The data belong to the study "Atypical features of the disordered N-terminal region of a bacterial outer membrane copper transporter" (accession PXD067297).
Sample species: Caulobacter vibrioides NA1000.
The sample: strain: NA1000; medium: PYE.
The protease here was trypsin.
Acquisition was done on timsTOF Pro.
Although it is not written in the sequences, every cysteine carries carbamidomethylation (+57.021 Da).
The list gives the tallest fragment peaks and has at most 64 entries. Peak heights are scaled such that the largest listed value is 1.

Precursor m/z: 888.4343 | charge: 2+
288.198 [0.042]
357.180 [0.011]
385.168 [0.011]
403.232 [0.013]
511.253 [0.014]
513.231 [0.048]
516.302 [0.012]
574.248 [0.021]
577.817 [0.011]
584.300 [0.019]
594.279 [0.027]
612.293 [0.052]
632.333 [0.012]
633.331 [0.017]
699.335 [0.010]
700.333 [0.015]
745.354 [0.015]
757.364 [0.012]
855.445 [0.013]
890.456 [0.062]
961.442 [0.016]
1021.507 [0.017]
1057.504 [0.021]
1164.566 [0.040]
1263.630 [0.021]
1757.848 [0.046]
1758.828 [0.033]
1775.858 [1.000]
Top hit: TPDAQVSGMGLSGTADLR
Probability correct: 90%
Precursor error: +1.2 ppm
Backbone bonds with an ion: 8 of 17
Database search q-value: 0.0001
From protein: TonB-dependent receptor (CCNA_01830, A0A0H3CAE7)
Protein's organism: Caulobacter vibrioides
Neutral mass: 1774.854 Da
Marked peaks: 288.198 y2; 403.232 y3; 632.333 y6; 1164.566 y12; 1263.630 y13; 385.168 b4; 513.231 b5; 612.293 b6; 699.335 b7; 1057.504 b11; 594.279 b6-18; 584.300 a6; 1775.858 parent